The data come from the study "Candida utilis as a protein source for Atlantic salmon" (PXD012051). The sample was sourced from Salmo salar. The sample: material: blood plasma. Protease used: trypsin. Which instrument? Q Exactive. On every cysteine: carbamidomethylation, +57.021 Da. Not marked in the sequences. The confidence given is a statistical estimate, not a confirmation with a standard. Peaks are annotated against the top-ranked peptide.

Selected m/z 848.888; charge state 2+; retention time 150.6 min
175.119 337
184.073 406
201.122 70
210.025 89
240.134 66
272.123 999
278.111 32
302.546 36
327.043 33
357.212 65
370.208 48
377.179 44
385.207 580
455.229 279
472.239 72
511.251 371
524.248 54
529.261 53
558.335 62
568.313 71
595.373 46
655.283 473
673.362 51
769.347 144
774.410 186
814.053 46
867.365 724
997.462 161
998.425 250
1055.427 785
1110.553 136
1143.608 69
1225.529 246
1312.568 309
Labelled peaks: {"175.12": "y1 +R", "377.18": "y3 +SD", "524.25": "y4 +F", "655.28": "y5 +M", "867.37": "y7 +PD", "1055.43": "y9 +GM", "1225.53": "y11 +GI", "1312.57": "y12 +S", "272.12": "b2 +(carb)-DI", "385.21": "b3 +L", "472.24": "b4 +S", "529.26": "b5 +G", "511.25": "b5-H2O", "357.21": "a3", "201.12": "internal LS"}
Top candidate: (carb)-DILSGIGMPDMFSDR, 0.90
Calculated mass: 1695.7596 Da
Bond coverage: 10 of 14
Protein match: Thyroxine-binding globulin (LOC106585699, A0A1S3PJY5)
Position in protein: 404-418
Taxon: Salmo salar
Precursor neutral mass: 1695.761 Da